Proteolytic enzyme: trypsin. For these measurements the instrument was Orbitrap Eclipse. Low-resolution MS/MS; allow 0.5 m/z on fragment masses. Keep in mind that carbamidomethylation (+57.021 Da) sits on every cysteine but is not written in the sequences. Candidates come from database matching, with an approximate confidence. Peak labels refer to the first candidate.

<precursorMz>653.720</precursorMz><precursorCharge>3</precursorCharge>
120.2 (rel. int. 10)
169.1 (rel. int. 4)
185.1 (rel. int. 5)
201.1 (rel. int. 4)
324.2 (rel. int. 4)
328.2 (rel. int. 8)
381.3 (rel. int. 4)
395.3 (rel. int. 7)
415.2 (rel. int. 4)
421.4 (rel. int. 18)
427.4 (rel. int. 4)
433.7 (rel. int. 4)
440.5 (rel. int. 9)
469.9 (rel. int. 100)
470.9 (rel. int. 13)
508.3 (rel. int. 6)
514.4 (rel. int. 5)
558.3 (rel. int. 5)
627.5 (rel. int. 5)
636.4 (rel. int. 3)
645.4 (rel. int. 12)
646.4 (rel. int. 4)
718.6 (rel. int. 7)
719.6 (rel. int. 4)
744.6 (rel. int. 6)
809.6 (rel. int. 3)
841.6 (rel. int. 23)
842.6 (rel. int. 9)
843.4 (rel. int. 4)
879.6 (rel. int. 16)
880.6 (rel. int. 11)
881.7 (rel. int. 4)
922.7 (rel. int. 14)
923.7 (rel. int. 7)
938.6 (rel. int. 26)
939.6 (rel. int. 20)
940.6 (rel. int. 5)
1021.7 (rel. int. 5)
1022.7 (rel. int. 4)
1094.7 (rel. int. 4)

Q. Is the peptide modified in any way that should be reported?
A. No, there is none to report.

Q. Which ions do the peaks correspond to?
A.
558.3: y5
645.4: y6
744.6: y7
841.6: y8
421.4: y8(2+)
938.6: y9
469.9: y9(2+)
1094.7: y11
324.2: b3
508.3: b5
718.6: b7
922.7: b9
1021.7: b10
627.5: y6-18
809.6: y16-18(2+)
120.2: Imm-F
646.4: y6 iso1
842.6: y8 iso1
939.6: y9 iso1

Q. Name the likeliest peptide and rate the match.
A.
1) LPLLAPLFGVPPVSPQSAR | almost certain

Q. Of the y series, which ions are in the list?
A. y5, y6, y7, y8, y9 and y11.

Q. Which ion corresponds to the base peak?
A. At m/z 469.9: y9(2+), corresponding to the last 9 residues (PPVSPQSAR), charge 2+.

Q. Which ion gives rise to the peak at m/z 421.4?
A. The peak at m/z 421.4 is the ion y8(2+), which here means the last 8 residues (PVSPQSAR), charge 2+.

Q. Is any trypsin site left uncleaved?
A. No missed sites.